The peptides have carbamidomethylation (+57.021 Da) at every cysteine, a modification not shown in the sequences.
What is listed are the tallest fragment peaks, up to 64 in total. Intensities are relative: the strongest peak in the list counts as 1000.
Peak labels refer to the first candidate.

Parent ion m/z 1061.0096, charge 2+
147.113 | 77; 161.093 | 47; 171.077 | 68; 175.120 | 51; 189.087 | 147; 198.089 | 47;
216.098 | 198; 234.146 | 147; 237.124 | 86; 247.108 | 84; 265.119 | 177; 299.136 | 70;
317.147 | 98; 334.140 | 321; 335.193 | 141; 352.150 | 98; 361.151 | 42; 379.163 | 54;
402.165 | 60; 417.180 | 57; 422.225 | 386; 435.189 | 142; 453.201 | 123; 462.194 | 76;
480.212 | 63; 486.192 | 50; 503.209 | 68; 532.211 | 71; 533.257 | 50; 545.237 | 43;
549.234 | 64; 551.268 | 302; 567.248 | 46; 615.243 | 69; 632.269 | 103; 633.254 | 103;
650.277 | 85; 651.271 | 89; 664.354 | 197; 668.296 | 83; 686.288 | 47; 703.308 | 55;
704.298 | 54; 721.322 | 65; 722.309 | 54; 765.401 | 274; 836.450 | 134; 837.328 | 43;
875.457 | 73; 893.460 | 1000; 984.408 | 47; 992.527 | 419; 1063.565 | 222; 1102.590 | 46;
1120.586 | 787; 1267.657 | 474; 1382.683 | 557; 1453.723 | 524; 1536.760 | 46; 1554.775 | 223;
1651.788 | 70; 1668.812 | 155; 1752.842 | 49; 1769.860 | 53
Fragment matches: y1+ (147.113) | y2+ (234.146) | y3+ (335.193) | y4+ (422.225) | y5+ (551.268) | y6+ (664.354) | y7+ (765.401) | y9+ (893.460) | y10+ (992.527) | y11+ (1063.565) | y12+ (1120.586) | y13+ (1267.657) | y14+ (1382.683) | y15+ (1453.723) | y16+ (1554.775) | y17+ (1668.812) | y18+ (1769.860) | b2+ (189.087) | b3+ (352.150) | b4+ (453.201) | b5+ (567.248) | b6+ (668.296) | y5-H2O+ (533.257) | y9-H2O+ (875.457) | y16-H2O+ (1536.760) | y17-NH3+ (1651.788) | y18-NH3+ (1752.842) | b2-H2O+ (171.077) | b3-H2O+ (334.140) | b4-H2O+ (435.189) | b5-H2O+ (549.234) | b6-H2O+ (650.277) | b7-H2O+ (721.322) | b8-NH3+ (837.328) | a2+ (161.093) | internal-TN-H2O (198.089) | internal-TN (216.098) | internal-TY-CO (237.124) | internal-TY-H2O (247.108) | internal-TY (265.119) | internal-TNT-H2O (299.136) | internal-TNT (317.147) | internal-YTN-H2O (361.151) | internal-YTN (379.163) | internal-NTAD (402.165) | internal-TYTN (480.212)
Shortlist:
1. STYTNTADFGAVGATLESTSK - 99%
Modified residues: none
Theoretical neutral mass: 2119.9910 Da
Intensity explained: 88%
Cleavages seen: 18 of 20
Source protein: Cuticle protein 21.3 (P82167)
Protein positions: 7-27
Residues whose order the peaks leave open: S1-T2, G13-A14

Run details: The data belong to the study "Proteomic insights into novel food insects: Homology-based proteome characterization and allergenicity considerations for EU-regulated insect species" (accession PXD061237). Sample conditions: material: dried whole insect powder. Digestion: trypsin. MS instrument: Q Exactive HF.